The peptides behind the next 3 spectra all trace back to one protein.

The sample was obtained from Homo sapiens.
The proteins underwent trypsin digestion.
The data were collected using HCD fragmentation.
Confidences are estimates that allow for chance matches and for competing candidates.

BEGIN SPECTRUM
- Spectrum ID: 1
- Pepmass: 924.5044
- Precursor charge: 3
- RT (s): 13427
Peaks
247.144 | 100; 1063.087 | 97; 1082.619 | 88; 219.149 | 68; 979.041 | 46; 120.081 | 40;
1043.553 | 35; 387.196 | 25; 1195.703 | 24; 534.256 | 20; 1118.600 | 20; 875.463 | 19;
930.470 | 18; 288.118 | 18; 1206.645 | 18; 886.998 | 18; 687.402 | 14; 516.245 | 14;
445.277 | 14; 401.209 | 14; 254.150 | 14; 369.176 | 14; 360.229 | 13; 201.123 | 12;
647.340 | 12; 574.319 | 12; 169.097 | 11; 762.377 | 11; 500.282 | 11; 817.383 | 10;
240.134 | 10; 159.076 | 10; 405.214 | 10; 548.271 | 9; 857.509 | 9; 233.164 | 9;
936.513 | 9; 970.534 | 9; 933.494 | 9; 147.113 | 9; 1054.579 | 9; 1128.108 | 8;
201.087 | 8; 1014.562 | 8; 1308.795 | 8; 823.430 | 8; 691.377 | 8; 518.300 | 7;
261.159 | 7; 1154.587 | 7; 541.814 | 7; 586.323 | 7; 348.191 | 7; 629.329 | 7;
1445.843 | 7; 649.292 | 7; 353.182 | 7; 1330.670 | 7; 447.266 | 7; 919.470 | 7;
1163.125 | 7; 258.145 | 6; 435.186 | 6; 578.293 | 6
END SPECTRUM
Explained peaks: 147.113 -> y1 +K | 445.277 -> y4 +NAI | 574.319 -> y5 +E | 687.402 -> y6 +L | 857.509 -> y8 +GI | 1082.619 -> y10 +PQ | 541.814 -> y10²⁺ | 1195.703 -> y11 +I | 1308.795 -> y12 +I | 1445.843 -> y13 +H | 886.998 -> y16²⁺ +PET | 979.041 -> y18²⁺ +PS | 1014.562 -> y19²⁺ +A | 1063.087 -> y20²⁺ +P | 1163.125 -> y22²⁺ +AE | 1206.645 -> y23²⁺ +S | 247.144 -> b2 +VF | 360.229 -> b3 +I | 518.300 -> b5 +SA | 647.340 -> b6 +E | 970.534 -> y18-NH3²⁺ | 1054.579 -> y20-NH3²⁺ | 1118.600 -> y21-H2O²⁺ | 500.282 -> b5-H2O | 629.329 -> b6-H2O | 219.149 -> a2 | 159.076 -> internal SA | 169.097 -> internal PA | 201.087 -> internal AE | 201.123 -> internal IS | 233.164 -> internal FI-CO | 261.159 -> internal FI | 288.118 -> internal SAE | 348.191 -> internal FIS | 353.182 -> internal PAPS | 369.176 -> internal AEPA | 578.293 -> internal PETHI | 649.292 -> internal PSPETH | 691.377 -> internal PETHII | 120.081 -> immonium F
Putative peptide: VFISAEPAPSPETHIIPQGILENAIK
P(correct): 99%

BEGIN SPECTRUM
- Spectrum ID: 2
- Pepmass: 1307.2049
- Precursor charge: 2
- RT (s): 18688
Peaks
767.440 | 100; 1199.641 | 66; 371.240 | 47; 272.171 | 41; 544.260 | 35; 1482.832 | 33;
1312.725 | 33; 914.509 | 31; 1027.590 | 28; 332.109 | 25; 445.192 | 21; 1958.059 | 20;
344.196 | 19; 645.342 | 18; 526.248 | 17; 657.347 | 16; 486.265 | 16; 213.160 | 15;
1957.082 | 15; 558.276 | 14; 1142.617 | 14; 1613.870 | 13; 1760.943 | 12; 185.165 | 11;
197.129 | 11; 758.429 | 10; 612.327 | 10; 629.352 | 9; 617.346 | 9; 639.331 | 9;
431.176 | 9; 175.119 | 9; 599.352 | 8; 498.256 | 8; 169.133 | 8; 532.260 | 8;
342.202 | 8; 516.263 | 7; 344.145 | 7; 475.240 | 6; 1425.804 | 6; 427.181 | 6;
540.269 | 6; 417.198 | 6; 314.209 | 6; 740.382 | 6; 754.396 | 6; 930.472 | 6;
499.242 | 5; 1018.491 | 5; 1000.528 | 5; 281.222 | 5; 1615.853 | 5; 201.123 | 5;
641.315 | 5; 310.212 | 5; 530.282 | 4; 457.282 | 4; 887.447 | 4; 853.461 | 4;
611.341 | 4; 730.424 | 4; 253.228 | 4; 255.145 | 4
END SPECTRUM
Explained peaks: 175.119 -> y1 +R | 272.171 -> y2 +P | 371.240 -> y3 +V | 486.265 -> y4 +D | 599.352 -> y5 +L | 767.440 -> y7 +PA | 914.509 -> y8 +F | 1027.590 -> y9 +L | 1142.617 -> y10 +D | 1199.641 -> y11 +G | 1312.725 -> y12 +I | 1425.804 -> y13 +L | 1482.832 -> y14 +G | 1613.870 -> y15 +M | 1760.943 -> y16 +F | 213.160 -> b2 +IV | 314.209 -> b3 +T | 544.260 -> b5 +DD | 657.347 -> b6 +L | 754.396 -> b7 +P | 853.461 -> b8 +V | 1000.528 -> b9 +F | 255.145 -> y2-NH3 | 526.248 -> b5-H2O | 639.331 -> b6-H2O | 185.165 -> a2 | 516.263 -> a5 | 629.352 -> a6 | 169.133 -> internal PV-CO | 197.129 -> internal PV | 201.123 -> internal VT | 310.212 -> internal LPV | 332.109 -> internal TDD | 344.145 -> internal DDL | 344.196 -> internal PVF | 431.176 -> internal VTDD | 445.192 -> internal TDDL | 457.282 -> internal LPVF | 475.240 -> internal PVFM | 532.260 -> internal PVFMG | 645.342 -> internal PVFMGL
Putative peptide: IVTDDLPVFMGLIGDLFPALDVPR
P(correct): 99%

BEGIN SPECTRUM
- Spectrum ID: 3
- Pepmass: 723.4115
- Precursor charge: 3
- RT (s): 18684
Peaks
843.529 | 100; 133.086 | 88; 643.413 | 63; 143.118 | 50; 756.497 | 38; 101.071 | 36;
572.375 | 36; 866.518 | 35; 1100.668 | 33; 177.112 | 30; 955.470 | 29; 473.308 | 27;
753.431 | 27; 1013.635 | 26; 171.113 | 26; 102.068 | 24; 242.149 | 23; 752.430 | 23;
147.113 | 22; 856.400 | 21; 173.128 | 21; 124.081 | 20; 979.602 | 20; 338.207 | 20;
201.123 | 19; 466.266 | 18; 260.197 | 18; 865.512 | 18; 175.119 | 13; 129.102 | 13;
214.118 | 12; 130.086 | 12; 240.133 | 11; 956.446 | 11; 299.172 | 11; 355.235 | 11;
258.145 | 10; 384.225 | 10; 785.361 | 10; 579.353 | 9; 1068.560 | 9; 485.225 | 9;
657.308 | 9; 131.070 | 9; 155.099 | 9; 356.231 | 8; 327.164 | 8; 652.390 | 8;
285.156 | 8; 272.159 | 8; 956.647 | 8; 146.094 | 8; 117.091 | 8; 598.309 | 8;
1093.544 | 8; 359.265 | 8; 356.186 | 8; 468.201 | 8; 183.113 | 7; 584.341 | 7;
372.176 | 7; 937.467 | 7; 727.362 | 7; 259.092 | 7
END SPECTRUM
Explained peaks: 147.113 -> y1 +K | 260.197 -> y2 +L | 359.265 -> y3 +V | 473.308 -> y4 +N | 572.375 -> y5 +V | 643.413 -> y6 +A | 756.497 -> y7 +L | 843.529 -> y8 +S | 1013.635 -> y10 +GI | 1100.668 -> y11 +S | 171.113 -> b2 +GL | 299.172 -> b3 +Q | 727.362 -> b7 | 856.400 -> b8 +E | 955.470 -> b9 +V | 1068.560 -> b10 +L | 129.102 -> y1-H2O | 130.086 -> y1-NH3 | 937.467 -> b9-H2O | 143.118 -> a2 | 173.128 -> internal LS-CO | 183.113 -> internal LS-H2O | 201.123 -> internal LS | 214.118 -> internal VN | 240.133 -> internal LSG-H2O | 242.149 -> internal LQ | 258.145 -> internal LSG | 259.092 -> internal EE | 272.159 -> internal SLA | 285.156 -> internal AVN | 372.176 -> internal EIE | 384.225 -> internal AVNV | 101.071 -> immonium Q
Putative peptide: GLQGEIEEVLSGISLAVNVLK
P(correct): 99%

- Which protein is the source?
  Dynein axonemal heavy chain 17 (DNAH17, Q9UFH2).